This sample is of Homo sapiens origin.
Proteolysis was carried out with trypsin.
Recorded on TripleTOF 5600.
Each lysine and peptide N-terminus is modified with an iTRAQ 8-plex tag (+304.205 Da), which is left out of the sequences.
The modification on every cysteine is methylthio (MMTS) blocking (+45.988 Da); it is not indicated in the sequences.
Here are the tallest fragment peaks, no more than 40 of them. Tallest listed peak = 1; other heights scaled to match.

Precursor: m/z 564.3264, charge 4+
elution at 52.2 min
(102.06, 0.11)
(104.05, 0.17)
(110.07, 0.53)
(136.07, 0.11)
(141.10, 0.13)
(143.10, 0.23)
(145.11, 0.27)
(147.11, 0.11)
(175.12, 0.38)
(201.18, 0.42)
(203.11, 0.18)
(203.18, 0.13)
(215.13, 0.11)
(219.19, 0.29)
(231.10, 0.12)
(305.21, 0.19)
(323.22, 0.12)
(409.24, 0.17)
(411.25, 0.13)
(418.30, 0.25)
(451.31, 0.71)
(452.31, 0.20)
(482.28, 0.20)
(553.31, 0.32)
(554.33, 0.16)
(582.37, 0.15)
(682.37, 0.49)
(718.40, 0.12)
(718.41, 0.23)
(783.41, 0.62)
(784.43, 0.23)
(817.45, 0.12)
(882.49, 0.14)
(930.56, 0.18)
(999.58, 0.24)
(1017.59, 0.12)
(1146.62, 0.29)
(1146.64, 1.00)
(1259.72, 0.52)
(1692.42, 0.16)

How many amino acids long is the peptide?
Peptide length = 17 residues.

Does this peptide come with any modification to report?
Modifications to report: none.

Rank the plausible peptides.
RQEVISELLVTEAAHVR - 0.99

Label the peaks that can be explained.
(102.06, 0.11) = imm(E)
(104.05, 0.17) = ?
(110.07, 0.53) = imm(H)
(136.07, 0.11) = ?
(141.10, 0.13) = ?
(143.10, 0.23) = ?
(145.11, 0.27) = ?
(147.11, 0.11) = ?
(175.12, 0.38) = y1
(201.18, 0.42) = ?
(203.11, 0.18) = ?
(203.18, 0.13) = ?
(215.13, 0.11) = ?
(219.19, 0.29) = ?
(231.10, 0.12) = internal TE
(305.21, 0.19) = ?
(323.22, 0.12) = ?
(409.24, 0.17) = b4^2+
(411.25, 0.13) = y3
(418.30, 0.25) = ?
(451.31, 0.71) = ?
(452.31, 0.20) = ?
(482.28, 0.20) = y4
(553.31, 0.32) = ?
(554.33, 0.16) = ?
(582.37, 0.15) = ?
(682.37, 0.49) = y6
(718.40, 0.12) = ?
(718.41, 0.23) = b3
(783.41, 0.62) = y7
(784.43, 0.23) = ?
(817.45, 0.12) = ?
(882.49, 0.14) = y8
(930.56, 0.18) = b5
(999.58, 0.24) = b6-18
(1017.59, 0.12) = b6
(1146.62, 0.29) = ?
(1146.64, 1.00) = b7
(1259.72, 0.52) = b8
(1692.42, 0.16) = ?

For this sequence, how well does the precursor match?
Computed m/z 564.3260, giving +0.8 ppm error.